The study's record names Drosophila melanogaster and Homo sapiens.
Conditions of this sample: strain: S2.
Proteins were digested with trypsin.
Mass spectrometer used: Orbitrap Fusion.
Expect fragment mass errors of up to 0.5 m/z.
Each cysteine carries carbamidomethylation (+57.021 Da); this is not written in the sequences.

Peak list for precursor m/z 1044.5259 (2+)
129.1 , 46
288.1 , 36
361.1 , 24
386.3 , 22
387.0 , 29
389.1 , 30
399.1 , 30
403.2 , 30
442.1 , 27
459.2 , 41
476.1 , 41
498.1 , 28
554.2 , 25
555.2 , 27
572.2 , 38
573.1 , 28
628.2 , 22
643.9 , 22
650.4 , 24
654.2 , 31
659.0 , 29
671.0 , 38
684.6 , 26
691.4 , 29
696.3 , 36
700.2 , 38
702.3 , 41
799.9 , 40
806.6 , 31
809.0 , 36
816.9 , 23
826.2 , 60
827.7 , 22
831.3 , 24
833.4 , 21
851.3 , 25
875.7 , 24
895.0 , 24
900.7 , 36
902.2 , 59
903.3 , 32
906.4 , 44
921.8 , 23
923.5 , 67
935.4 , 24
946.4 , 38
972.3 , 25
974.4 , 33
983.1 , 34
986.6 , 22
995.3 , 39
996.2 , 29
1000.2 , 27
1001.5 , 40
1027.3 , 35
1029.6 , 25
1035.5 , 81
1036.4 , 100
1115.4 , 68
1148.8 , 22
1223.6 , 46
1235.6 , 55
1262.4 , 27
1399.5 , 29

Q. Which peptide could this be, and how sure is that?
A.
  NSSTSLVHFNVAENNLVSR	99%

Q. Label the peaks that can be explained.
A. 361.1: y3+; 702.3: y6+; 831.3: y7+; 902.2: y8+; 1001.5: y9+; 1115.4: y10+; 1262.4: y11+; 1399.5: y12+; 700.2: y12++; 806.6: y14++; 900.7: y16++; 826.2: b8+; 691.4: y12-H2O++; 459.2: b5-H2O+; 572.2: b6-H2O+; 1035.5: precursor-H2O++; 903.3: y8+ M+1

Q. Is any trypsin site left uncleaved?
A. No missed sites.

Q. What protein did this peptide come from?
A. Forkhead box K, isoform N (FoxK, M9PF47, Drosophila melanogaster), residues 176 to 194; the same sequence is also encoded elsewhere (other genes: 1).

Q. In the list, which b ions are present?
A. b8.